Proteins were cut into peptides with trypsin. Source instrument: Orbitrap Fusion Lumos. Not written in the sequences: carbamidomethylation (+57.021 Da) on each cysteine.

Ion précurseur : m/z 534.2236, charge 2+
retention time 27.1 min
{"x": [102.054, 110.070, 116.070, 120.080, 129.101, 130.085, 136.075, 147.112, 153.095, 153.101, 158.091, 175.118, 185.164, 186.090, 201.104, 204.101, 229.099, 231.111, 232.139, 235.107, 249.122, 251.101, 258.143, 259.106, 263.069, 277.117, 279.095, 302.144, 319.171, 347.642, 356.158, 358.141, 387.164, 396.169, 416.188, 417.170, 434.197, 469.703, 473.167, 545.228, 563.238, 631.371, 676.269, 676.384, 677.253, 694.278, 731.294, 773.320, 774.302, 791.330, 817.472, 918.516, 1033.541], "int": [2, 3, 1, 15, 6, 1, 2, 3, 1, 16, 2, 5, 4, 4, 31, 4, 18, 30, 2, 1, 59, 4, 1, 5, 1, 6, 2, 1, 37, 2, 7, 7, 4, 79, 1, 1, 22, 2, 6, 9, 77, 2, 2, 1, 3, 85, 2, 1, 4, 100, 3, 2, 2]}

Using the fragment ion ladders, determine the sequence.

Given a precursor m/z of 534.2236 and a charge of 2+, the neutral mass equals 1066.433 Da.

y series | from C-terminus | start H2O + H+ (19.018):
y1 175.118: +156.100 = R
y2 232.139: +57.021 = G
y3 319.171: +87.032 = S
y4 434.197: +115.026 = D
y5 563.238: +129.041 = E
y6 694.278: +131.040 = M
y7 791.330: +97.052 = P
From the final y ion to the whole peptide (MH+): 276.11 = possibly E + F (order not shown)

Together the steps give <gap 276.11>PMEDSGR, with each open stretch written as its mass.

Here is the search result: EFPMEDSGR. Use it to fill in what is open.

The gap of 276.11 is EF, calculated 276.111.
The whole peptide comes to 1066.439 Da, against 1066.433 measured.

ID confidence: very strong
Identified fragments:
| m/z | ion |
|---|---|
| 175.118 | y1+ |
| 232.139 | y2+ |
| 319.171 | y3+ |
| 434.197 | y4+ |
| 563.238 | y5+ |
| 694.278 | y6+ |
| 347.642 | y6++ |
| 791.330 | y7+ |
| 396.169 | y7++ |
| 469.703 | y8++ |
| 277.117 | b2+ |
| 158.091 | y1-NH3+ |
| 302.144 | y3-NH3+ |
| 416.188 | y4-H2O+ |
| 417.170 | y4-NH3+ |
| 545.228 | y5-H2O+ |
| 676.269 | y6-H2O+ |
| 677.253 | y6-NH3+ |
| 773.320 | y7-H2O+ |
| 774.302 | y7-NH3+ |
| 387.164 | y7-H2O++ |
| 259.106 | b2-H2O+ |
| 356.158 | b3-H2O+ |
| 102.054 | a1+ |
| 249.122 | a2+ |
| 201.104 | internal PM-CO |
| 229.099 | internal PM |
| 358.141 | internal PME |
| 473.167 | internal PMED |
| 120.080 | immonium F |